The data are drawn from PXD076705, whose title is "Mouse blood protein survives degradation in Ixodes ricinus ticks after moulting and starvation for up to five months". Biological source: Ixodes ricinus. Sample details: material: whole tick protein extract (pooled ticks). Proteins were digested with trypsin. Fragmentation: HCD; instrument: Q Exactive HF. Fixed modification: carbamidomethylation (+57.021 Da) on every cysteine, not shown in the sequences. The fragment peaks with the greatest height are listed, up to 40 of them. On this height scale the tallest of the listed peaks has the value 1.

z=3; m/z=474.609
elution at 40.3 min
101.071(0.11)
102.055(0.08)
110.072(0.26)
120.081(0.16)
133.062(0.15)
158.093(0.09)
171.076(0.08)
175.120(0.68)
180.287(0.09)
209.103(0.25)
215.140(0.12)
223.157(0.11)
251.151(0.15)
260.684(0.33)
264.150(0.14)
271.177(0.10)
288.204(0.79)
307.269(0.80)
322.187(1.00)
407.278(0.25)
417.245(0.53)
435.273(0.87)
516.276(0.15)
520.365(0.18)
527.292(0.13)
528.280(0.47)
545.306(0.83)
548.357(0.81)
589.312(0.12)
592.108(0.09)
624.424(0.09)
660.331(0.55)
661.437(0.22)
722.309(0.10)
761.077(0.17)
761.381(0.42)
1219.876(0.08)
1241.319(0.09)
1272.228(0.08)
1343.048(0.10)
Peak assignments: y1 175.120, y2 288.204, y3 417.245, y4 545.306, y5 660.331, y6 761.381, b3 322.187, b4 435.273, b5 548.357, b6 661.437, y1-NH3 158.093, y2-NH3 271.177, y4-H2O 527.292, y4-NH3 528.280, y4-H2O++ 264.150, a4 407.278, a5 520.365, int AH 209.103, int LT 215.140, int HL-CO 223.157, int HL 251.151, imm(Q) 101.071, imm(E) 102.055, imm(H) 110.072
First choice: IAHLILTDQELR (99%)
Modified residues: none
Calculated mass: 1420.8038 Da
Order taken from the database: I1-H3